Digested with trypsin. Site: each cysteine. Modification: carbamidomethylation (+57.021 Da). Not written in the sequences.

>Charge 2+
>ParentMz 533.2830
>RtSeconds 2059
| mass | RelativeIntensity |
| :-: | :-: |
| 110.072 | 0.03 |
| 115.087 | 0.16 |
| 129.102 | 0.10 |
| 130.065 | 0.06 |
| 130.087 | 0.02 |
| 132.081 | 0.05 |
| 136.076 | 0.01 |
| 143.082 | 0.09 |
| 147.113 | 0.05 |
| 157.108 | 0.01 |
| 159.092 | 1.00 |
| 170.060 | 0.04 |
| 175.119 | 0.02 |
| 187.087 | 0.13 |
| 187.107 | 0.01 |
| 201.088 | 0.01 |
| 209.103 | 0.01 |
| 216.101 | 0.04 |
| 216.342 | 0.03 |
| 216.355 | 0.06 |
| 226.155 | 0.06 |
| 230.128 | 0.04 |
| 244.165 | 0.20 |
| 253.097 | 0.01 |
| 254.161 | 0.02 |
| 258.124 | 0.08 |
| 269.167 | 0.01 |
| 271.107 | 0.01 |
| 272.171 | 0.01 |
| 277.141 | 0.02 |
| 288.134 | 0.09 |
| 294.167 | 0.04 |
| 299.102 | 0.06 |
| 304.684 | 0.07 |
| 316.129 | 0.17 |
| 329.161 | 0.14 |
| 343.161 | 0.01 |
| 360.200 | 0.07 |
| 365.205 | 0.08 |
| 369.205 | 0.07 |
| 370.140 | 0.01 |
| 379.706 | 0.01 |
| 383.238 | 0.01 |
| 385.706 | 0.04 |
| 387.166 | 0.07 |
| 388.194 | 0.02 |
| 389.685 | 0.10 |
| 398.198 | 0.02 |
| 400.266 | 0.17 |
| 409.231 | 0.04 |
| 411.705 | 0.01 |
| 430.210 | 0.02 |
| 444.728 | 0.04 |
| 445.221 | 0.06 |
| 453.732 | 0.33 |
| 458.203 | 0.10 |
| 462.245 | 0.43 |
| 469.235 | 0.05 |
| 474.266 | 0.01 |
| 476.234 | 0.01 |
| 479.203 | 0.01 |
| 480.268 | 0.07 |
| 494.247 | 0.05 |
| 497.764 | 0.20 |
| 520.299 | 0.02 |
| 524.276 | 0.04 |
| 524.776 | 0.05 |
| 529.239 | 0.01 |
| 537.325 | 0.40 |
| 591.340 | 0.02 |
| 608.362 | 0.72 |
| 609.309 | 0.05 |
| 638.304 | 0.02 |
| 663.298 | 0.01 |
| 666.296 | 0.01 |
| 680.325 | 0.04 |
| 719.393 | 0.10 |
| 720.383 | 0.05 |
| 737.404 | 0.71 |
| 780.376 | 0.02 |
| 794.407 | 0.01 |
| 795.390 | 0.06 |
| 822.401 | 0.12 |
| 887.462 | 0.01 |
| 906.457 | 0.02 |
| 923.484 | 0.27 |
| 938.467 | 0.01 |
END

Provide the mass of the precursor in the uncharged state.
Subtract 1.00728 from the m/z and multiply the result by 2: 1064.551 Da.

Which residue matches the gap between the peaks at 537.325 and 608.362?
The interval measures 71.037 and matches alanine (A), residue mass 71.037.

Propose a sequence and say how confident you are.
AAWEAHRPK
Conf.: very high

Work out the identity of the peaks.
110.07 [H immonium] | 115.09 [a(2)] | 129.10 [y(1)-H2O] | 130.09 [y(1)-NH3] | 143.08 [b(2)] | 147.11 [y(1)] | 159.09 [W immonium] | 201.09 [internal EA] | 209.10 [internal AH] | 226.16 [y(2)-H2O] | 230.13 [internal AW-CO] | 244.17 [y(2)] | 254.16 [internal RP] | 258.12 [internal AW] | 269.17 [y(4)^2] | 288.13 [internal WE-CO] | 294.17 [internal HR] | 304.68 [y(5)^2] | 316.13 [internal WE] | 329.16 [b(3)] | 360.20 [y(6)-H2O^2] | 365.21 [internal AHR] | 369.21 [y(6)^2] | 383.24 [y(3)-NH3] | 387.17 [internal AWE] | 400.27 [y(3)] | 411.71 [b(7)^2] | 430.21 [a(4)] | 453.73 [y(7)-NH3^2] | 458.20 [b(4)] | 462.25 [y(7)^2] | 494.25 [internal EAHR] | 497.76 [y(8)^2] | 520.30 [y(4)-NH3] | 524.28 [precursor-H2O^2] | 524.78 [precursor-H2O^2 M+1] | 529.24 [b(5)] | 537.33 [y(4)] | 591.34 [y(5)-NH3] | 608.36 [y(5)] | 638.30 [a(6)] | 666.30 [b(6)] | 719.39 [y(6)-H2O] | 720.38 [y(6)-NH3] | 737.40 [y(6)] | 794.41 [a(7)] | 822.40 [b(7)] | 906.46 [y(7)-NH3] | 923.48 [y(7)]

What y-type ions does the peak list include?
y1, y2, y3, y4, y5, y6, y7 and y8.

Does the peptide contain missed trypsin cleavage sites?
There are none.